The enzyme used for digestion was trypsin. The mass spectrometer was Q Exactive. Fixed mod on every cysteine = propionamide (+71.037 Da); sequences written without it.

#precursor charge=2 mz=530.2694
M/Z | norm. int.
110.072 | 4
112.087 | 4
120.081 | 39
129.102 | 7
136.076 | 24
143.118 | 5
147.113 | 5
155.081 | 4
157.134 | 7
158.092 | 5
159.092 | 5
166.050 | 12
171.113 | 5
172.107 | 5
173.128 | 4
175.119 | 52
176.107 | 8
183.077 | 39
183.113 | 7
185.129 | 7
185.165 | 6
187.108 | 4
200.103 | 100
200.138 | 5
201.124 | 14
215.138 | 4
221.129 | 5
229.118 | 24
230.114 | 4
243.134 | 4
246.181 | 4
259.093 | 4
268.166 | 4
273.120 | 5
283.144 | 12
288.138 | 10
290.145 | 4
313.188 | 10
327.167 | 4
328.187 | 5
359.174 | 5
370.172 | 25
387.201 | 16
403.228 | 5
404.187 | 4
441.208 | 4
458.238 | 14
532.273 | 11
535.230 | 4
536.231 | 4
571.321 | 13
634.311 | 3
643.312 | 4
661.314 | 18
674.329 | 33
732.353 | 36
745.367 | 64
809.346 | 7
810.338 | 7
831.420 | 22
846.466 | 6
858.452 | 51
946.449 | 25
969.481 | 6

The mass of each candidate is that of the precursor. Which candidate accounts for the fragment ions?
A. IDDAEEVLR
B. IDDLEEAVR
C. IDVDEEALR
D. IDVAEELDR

D = IDVAEELDR.

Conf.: high, 99%
Peak annotations: 112.09: immonium R-NH3, 158.09: y1-NH3, 175.12: y1, 201.12: a2, 229.12: b2, 273.12: y2-NH3, 290.15: y2, 328.19: b3, 403.23: y3, 532.27: y4, 643.31: y5-H2O, 661.31: y5, 732.35: y6, 831.42: y7, 946.45: y8